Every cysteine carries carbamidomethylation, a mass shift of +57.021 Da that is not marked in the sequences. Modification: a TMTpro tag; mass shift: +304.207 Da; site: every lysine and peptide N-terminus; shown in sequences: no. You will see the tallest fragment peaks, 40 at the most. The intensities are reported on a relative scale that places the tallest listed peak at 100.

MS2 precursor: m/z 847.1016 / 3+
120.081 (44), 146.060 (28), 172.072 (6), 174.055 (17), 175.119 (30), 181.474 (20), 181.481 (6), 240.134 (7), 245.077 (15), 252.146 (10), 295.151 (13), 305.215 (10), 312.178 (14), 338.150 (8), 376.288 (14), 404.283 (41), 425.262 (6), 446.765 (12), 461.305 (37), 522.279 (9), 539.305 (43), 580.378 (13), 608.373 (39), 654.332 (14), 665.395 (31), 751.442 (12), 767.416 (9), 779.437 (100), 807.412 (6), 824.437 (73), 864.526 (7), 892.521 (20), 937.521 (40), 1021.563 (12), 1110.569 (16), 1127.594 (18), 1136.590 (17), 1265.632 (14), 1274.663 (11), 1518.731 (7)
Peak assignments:
175.119: y1 +R
312.178: y2 +H
425.262: y3 +I
539.305: y4 +N
654.332: y5 +D
767.416: y6 +L
824.437: y7 +G
937.521: y8 +L
1127.594: y9 +W[+3.9949]
1274.663: y10 +F
1518.731: y12 +DE
404.283: b1 +V
461.305: b2 +G
608.373: b3 +F
665.395: b4 +G
779.437: b5 +N
892.521: b6 +L
1021.563: b7 +E
1136.590: b8 +D
1265.632: b9 +E
295.151: y2-NH3
522.279: y4-NH3
807.412: y7-NH3
1110.569: y9-NH3
376.288: a1
580.378: a3
751.442: a5
864.526: a6
172.072: int. GN
245.077: int. ED
338.150: int. FW[+3.9949]
120.081: immonium F
305.215: cleaved tag
Peptide matches:
1) VGFGNLEDEFW[+3.9949]LGLDNIHR (90%)
Elemental formula: C109[13C]7H172N28[15N]2O34
Intensity explained: 88%
Backbone bonds with an ion: 18 of 18
From protein: Tenascin-R (Tnr, Q8BYI9)
Protein's organism: Mus musculus
Residues the ladder does not order: none

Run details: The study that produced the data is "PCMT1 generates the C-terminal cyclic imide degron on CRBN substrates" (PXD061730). The study's record names Homo sapiens and Mus musculus. Digestion: trypsin. Instrument: Orbitrap Eclipse; fragmentation: HCD.